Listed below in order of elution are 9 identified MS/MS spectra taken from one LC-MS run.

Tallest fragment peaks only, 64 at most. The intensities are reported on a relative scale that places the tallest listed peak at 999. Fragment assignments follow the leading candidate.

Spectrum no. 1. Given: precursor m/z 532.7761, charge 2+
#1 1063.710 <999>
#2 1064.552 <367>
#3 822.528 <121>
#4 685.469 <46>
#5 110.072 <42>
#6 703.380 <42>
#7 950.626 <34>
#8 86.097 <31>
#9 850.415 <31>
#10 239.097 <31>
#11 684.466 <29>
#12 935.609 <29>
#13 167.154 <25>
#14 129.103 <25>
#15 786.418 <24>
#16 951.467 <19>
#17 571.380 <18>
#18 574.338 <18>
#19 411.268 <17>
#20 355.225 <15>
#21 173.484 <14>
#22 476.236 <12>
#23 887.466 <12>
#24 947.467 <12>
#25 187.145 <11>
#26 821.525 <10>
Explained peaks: {"prec": 1064.55, "y6": 703.38, "immonium L/I": 86.10, "y7": 850.42, "y7-CH4SO": 786.42, "y8": 951.47, "y5": 574.34, "y8++": 476.24, "y8-CH4SO": 887.47, "b8": 947.47, "a2": 187.15}
Putative IDs: {"ITM(ox)ENVSRV": "90%"}
Elemental formula: C43H77N13O16S; Monoisotopic mass: 1063.5332 Da; Mass error: +4.2 ppm; Source protein: PR domain zinc finger protein 4 (PRDM4, Q9UKN5); Precursor neutral mass: 1063.538 Da

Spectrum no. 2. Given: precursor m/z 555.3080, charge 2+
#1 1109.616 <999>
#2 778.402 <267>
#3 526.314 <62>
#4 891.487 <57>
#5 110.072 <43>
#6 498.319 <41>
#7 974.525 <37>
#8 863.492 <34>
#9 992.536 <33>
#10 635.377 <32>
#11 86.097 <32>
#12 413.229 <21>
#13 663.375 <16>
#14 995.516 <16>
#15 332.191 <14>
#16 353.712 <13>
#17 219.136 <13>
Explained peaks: {"prec": 1109.62, "b6": 778.40, "b4": 526.31, "b7": 891.49, "immonium H": 110.07, "a4": 498.32, "b8-H2O": 974.53, "a7": 863.49, "b8": 992.54, "a5": 635.38, "immonium L/I": 86.10, "b3": 413.23, "b5": 663.38, "b5++": 332.19, "y2": 219.14}
Putative IDs: {"RQQLHDITV": "99%"}
Elemental formula: C47H80N16O15; Monoisotopic mass: 1108.5989 Da; Mass error: +2.3 ppm; Source protein: Mediator of RNA polymerase II transcription subunit 10 (MED10, Q9BTT4); Precursor neutral mass: 1108.601 Da

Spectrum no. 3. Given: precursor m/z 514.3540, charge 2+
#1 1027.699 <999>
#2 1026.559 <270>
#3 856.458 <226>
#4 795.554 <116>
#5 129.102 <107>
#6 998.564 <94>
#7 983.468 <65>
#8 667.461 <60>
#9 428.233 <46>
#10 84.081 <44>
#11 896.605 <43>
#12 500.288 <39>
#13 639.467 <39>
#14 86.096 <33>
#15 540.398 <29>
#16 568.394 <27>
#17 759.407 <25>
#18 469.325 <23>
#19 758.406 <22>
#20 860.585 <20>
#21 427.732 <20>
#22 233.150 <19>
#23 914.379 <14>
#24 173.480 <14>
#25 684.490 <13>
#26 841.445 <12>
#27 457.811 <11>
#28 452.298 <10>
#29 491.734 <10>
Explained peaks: {"prec": 1027.70, "b7": 795.55, "b6": 667.46, "immonium K-NH3": 84.08, "b8": 896.61, "a6": 639.47, "immonium L/I": 86.10, "a5": 540.40, "b5": 568.39, "b4": 469.33, "y2": 233.15, "b4-NH3": 452.30}
Putative IDs: {"RLAKVVKTL": "90%"}
Elemental formula: C47H90N14O11; Monoisotopic mass: 1026.6913 Da; Mass error: +2.0 ppm; Source protein: Syntaxin-binding protein 2 (STXBP2, Q15833); Precursor neutral mass: 1026.693 Da

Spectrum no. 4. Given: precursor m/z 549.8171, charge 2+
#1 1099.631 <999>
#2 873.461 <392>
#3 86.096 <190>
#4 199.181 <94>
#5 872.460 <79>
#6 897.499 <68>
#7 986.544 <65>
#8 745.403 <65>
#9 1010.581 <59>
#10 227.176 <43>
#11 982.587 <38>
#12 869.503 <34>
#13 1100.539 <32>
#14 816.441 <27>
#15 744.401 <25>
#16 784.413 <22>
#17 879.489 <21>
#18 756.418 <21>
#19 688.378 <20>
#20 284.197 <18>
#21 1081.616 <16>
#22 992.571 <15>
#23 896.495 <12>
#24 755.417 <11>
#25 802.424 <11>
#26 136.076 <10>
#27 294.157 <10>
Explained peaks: {"immonium L/I": 86.10, "a2": 199.18, "y10": 872.46, "b2": 227.18, "y8": 744.40, "b3": 284.20, "b10": 896.50}
Putative IDs: {"LLGAGPRGSSLA": "90%"}
Elemental formula: C47H83N15O15; Monoisotopic mass: 1097.6193 Da; Mass error: +0.3 ppm; Source protein: Delta and Notch-like epidermal growth factor-related receptor (DNER, Q8NFT8); Precursor neutral mass: 1097.620 Da

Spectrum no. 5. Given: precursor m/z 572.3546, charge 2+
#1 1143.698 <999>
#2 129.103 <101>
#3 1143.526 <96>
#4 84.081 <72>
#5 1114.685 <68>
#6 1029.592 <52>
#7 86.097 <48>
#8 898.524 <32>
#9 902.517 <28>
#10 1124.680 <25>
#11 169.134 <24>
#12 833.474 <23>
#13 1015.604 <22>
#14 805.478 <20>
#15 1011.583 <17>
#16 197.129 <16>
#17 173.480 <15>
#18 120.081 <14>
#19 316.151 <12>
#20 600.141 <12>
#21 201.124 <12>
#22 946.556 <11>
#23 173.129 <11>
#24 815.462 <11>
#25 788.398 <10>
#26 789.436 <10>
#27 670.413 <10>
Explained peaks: {"prec": 1143.70, "immonium K-NH3": 84.08, "immonium L/I": 86.10, "b8": 898.52, "y8": 902.52, "y9": 1015.60, "y7": 789.44, "b6": 670.41}
Putative IDs: {"KLLSIDLDKV": "90%"}
Elemental formula: C52H94N12O16; Monoisotopic mass: 1142.6911 Da; Mass error: +3.1 ppm; Source protein: Membrane-bound transcription factor site-1 protease (MBTPS1, Q14703); Precursor neutral mass: 1142.695 Da

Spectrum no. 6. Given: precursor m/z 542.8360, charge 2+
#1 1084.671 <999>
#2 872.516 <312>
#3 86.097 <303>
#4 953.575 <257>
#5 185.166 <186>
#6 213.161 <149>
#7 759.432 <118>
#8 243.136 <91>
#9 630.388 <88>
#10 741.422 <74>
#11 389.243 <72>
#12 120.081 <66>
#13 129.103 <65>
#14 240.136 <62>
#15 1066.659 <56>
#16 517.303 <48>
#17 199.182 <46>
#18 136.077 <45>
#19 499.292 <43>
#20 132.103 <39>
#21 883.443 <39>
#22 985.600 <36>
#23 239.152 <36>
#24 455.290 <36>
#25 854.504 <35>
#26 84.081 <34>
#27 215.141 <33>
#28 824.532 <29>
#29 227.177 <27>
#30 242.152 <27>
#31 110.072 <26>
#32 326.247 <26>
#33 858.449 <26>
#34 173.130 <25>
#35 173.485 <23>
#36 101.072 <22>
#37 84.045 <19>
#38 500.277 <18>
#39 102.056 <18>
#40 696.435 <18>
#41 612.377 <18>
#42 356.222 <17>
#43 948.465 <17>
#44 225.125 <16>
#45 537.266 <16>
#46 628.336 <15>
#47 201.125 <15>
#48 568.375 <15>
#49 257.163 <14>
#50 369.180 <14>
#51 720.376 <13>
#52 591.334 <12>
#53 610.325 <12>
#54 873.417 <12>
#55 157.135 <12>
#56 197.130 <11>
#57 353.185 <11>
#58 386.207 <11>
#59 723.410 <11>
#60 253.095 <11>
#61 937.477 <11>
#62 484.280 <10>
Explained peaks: {"prec": 1084.67, "y7": 872.52, "immonium L/I": 86.10, "b8": 953.58, "a2": 185.17, "b2": 213.16, "y6": 759.43, "y2-H2O": 243.14, "y5": 630.39, "y6-H2O": 741.42, "y3": 389.24, "y4": 517.30, "int LL-CO": 199.18, "y4-H2O": 499.29, "y1": 132.10, "y8": 985.60, "b4": 455.29, "y7-H2O": 854.50, "immonium K-NH3": 84.08, "b7": 824.53, "int LL": 227.18, "int IQ": 242.15, "b3": 326.25, "immonium Q": 101.07, "immonium E-H2O": 84.05, "y4-NH3": 500.28, "immonium E": 102.06, "b6": 696.44, "y5-H2O": 612.38, "int LLE": 356.22, "b5": 568.38, "int QK": 257.16, "int QKE": 386.21, "int LEIQ": 484.28}
Putative IDs: {"VLLEIQKEL": "99%"}
Elemental formula: C50H89N11O15; Monoisotopic mass: 1083.6540 Da; Mass error: +3.2 ppm; Source protein: Phosphoserine aminotransferase (PSAT1, Q9Y617); Precursor neutral mass: 1083.657 Da

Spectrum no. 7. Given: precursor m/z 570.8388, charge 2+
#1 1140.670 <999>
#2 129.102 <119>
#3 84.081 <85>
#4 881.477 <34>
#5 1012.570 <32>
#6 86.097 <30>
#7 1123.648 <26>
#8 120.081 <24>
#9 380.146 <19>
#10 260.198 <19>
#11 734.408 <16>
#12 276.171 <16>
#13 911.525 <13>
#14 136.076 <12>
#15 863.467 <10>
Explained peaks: {"prec": 1140.67, "immonium K-NH3": 84.08, "b7": 881.48, "y8": 1012.57, "immonium L/I": 86.10, "immonium F": 120.08, "y2": 260.20, "b6": 734.41, "y7": 911.53, "immonium Y": 136.08, "b7-H2O": 863.47}
Putative IDs: {"KTYDLLFKL": "90%"}
Elemental formula: C56H89N11O14; Monoisotopic mass: 1139.6590 Da; Mass error: +3.5 ppm; Source protein: Ras-related protein Rab-10 (RAB10, P61026); Precursor neutral mass: 1139.663 Da

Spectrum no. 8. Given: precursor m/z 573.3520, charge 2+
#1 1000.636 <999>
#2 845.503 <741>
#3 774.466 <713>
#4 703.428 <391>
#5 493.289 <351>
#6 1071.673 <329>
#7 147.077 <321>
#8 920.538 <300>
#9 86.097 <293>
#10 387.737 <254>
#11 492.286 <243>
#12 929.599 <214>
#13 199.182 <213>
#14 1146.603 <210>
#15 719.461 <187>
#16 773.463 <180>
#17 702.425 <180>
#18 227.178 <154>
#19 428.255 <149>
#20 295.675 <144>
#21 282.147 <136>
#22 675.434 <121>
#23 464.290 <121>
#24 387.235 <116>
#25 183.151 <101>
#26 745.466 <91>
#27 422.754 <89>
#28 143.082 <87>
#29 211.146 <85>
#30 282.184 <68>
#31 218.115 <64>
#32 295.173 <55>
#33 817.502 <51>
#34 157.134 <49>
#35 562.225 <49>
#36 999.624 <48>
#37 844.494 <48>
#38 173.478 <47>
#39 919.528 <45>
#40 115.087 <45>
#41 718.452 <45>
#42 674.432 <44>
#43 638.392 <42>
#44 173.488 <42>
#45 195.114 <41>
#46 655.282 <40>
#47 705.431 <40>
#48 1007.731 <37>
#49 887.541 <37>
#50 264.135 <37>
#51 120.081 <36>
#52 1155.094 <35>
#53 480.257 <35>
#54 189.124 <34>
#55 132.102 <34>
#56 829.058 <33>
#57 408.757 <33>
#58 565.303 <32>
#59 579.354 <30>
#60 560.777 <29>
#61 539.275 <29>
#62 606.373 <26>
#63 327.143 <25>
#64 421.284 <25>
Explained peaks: {"y2": 147.08, "immonium L/I": 86.10, "a2": 199.18, "b2": 227.18, "y5": 428.26, "y3": 218.12, "b10": 999.62, "y10": 919.53, "b7": 718.45, "y7": 638.39, "b4": 421.28}
Putative IDs: {"LLPPSPLPLAAG": "99%"}
Elemental formula: C55H92N12O14; Monoisotopic mass: 1144.6856 Da; Mass error: +3.4 ppm; Source protein: GDNF family receptor alpha-3 (GFRA3, O60609); Precursor neutral mass: 1144.689 Da

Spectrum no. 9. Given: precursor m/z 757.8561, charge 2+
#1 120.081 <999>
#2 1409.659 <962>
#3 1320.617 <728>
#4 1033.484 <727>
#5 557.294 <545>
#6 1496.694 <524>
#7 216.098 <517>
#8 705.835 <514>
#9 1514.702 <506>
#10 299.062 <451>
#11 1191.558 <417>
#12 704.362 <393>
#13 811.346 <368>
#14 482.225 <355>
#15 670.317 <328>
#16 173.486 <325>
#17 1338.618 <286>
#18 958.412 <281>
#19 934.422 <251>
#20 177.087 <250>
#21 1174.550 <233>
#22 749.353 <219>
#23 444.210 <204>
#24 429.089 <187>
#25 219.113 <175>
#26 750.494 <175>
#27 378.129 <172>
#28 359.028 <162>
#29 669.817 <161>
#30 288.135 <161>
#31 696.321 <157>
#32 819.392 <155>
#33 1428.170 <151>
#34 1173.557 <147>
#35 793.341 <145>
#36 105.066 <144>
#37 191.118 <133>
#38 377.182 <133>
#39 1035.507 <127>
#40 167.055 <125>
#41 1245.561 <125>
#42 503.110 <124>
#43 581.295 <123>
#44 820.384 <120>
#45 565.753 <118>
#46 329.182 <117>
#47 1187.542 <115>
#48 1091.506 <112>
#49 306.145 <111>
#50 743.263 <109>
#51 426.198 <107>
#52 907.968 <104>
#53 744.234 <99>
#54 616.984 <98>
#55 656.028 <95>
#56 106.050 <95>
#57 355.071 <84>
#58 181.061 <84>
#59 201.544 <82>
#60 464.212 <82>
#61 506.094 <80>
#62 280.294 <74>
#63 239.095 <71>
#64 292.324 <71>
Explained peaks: {"immonium F": 120.08, "b13": 1409.66, "b12-H2O": 1320.62, "b9": 1033.48, "b5": 557.29, "b2": 216.10, "prec": 1514.70, "b11": 1191.56, "b6": 704.36, "y8": 811.35, "y5": 482.23, "b12": 1338.62, "y9": 958.41, "b8": 934.42, "y2": 177.09, "b4": 444.21, "int FA": 219.11, "int FDD": 378.13, "y7": 696.32, "b7": 819.39, "y8-H2O": 793.34, "int FA-CO": 191.12, "int GTFA": 377.18, "y6": 581.30, "b3": 329.18, "y3-H2O": 306.15, "b4-H2O": 426.20, "y1": 106.05, "y5-H2O": 464.21}
Putative IDs: {"SQLDLFDDVGTFAS": "99%"}
Elemental formula: C67H99N15O25; Monoisotopic mass: 1513.6937 Da; Mass error: +2.6 ppm; Source protein: ADP-ribosylation factor GTPase-activating protein 2 (ARFGAP2, Q8N6H7); Precursor neutral mass: 1513.698 Da

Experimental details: Sample species: Homo sapiens. Experimental condition: run type: fraction series; strain: SK-N-MC expressing HLA-A*02:01; material: cells; health: Ewing sarcoma; treatment: untreated; extract: HLA class I peptides (bb7.2 immunoprecipitation); fraction: 6. No protease was added before measurement. Tandem mass spectra were obtained on Orbitrap Fusion.